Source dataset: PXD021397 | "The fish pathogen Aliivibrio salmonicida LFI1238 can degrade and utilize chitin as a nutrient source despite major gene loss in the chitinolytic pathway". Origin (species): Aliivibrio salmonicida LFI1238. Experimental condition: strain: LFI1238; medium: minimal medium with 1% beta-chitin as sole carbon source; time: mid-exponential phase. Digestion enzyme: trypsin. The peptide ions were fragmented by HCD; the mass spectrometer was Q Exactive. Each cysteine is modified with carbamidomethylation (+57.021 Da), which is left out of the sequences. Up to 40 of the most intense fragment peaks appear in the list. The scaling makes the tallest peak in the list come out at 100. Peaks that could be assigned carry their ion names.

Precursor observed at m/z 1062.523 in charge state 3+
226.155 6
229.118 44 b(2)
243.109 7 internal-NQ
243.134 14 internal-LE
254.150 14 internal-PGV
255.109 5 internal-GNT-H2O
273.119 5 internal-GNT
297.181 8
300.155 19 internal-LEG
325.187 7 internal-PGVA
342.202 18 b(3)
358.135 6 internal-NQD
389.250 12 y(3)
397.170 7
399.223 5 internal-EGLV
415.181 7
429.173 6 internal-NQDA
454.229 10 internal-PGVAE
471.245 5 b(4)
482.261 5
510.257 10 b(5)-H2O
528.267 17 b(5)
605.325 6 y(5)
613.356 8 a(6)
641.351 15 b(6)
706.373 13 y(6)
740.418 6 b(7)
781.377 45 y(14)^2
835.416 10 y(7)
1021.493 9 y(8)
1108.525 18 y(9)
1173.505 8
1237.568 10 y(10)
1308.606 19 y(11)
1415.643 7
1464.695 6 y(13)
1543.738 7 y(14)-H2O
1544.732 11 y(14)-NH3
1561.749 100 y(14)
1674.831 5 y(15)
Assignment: DLLEGLVNQDAAGNTIPGVAESWETTDNKK (high)
PTMs: none | Chemical formula: C136H217N37O51 | Theoretical neutral mass: 3184.5524 Da | From protein: Oligopeptide transport system permease protein B (oppA, B6EH49) | Protein positions: 80-109 | Observed mass: 3184.547 Da | Residues the ladder does not order: D1-L2, N8-T15, G18-V19, T26-D27, N28-K30